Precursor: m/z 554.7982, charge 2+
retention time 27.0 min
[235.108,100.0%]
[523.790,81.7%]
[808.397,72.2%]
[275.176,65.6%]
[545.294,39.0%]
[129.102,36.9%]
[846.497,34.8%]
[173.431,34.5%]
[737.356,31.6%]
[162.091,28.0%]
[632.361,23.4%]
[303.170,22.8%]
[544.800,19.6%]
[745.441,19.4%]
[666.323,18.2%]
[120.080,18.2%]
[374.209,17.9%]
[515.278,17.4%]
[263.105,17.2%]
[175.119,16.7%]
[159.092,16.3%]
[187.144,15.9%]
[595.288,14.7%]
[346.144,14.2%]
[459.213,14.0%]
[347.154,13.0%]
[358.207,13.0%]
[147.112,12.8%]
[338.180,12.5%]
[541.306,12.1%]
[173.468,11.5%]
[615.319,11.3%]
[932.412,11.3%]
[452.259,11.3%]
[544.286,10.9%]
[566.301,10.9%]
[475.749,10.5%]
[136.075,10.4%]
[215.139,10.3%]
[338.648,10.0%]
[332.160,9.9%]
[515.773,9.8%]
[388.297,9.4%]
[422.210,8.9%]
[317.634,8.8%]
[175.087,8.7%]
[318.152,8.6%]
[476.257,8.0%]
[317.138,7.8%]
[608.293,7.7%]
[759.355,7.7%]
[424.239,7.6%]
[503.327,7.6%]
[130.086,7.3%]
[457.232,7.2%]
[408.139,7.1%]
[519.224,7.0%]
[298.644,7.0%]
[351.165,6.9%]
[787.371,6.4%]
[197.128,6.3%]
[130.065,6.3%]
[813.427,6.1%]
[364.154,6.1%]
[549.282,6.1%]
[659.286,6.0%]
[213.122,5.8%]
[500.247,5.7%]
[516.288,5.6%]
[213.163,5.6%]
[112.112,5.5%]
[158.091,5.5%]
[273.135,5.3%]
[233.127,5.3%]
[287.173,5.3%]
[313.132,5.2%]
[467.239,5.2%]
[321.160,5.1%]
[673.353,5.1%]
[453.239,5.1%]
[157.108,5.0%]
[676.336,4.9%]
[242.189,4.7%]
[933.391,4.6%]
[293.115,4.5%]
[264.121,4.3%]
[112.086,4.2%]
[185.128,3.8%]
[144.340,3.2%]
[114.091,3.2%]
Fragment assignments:
147.112: y1 +K
388.297: y3 +LK
503.327: y4 +D
632.361: y5 +E
745.441: y6 +I
846.497: y7 +T
263.105: b2 +DF
364.154: b3 +T
129.102: y1-H2O
130.086: y1-NH3
346.144: b3-H2O
235.108: a2
459.213: int. TIED
120.080: immonium F
Peptide: DFTIEDLKK
How sure: 0.98
PTMs: none
Formula: C50H81N11O17
Mass error: +0.6 ppm
Intensity explained: 25%
Cleavages seen: 6 of 8
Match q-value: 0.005
Observed mass: 1107.582 Da
Order not fixed by the main ion series: D1-F2, L7-K8

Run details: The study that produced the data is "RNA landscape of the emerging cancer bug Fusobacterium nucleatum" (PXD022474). The sample material stems from Fusobacterium nucleatum subsp. nucleatum ATCC 23726. Experimental condition: strain: ATCC 23726. The protease used was trypsin. These are HCD spectra acquired on Orbitrap Fusion.